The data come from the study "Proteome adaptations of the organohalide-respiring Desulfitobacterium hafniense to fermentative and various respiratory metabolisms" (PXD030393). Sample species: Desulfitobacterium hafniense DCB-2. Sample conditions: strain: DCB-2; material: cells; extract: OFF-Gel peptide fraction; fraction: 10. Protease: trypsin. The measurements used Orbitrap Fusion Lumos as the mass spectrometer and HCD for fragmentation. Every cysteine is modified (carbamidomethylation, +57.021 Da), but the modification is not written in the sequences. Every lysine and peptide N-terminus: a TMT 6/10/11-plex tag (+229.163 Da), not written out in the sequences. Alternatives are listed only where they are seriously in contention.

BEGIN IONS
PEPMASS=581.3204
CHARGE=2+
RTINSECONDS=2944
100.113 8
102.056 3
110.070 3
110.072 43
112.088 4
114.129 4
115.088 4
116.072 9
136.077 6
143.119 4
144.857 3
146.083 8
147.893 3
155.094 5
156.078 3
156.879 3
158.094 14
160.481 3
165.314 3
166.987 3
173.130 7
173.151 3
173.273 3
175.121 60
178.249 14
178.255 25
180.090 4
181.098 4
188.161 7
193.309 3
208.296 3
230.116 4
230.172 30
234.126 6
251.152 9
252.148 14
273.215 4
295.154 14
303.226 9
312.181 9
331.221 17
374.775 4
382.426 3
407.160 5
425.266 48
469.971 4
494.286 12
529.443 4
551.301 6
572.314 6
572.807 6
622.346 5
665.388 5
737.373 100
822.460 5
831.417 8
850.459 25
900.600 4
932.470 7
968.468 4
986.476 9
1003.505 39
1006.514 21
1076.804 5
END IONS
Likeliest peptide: TYQDLHR - 98%
Mass error: +10.4 ppm
Backbone bonds with an ion: 6 of 6
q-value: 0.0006
From protein: Acetyl-coenzyme A synthetase (acsA, B8FTY5)
Termini: one end was not made by the enzyme
Interpreted peaks:
737.373  b_4+
175.121  y_1+
425.266  y_3+
110.072  immonium H
230.172  intact tag
850.459  b_5+
331.221  b_1+
158.094  y_1-NH3+
295.154  y_2-NH3+
494.286  b_2+
312.181  y_2+
251.152  internal LH
303.226  a_1+
831.417  y_6+
136.077  immonium Y
572.807  prec-NH3++
572.314  prec-H2O++
822.460  a_5+
622.346  b_3+
407.160  internal YQD
112.088  immonium R-NH3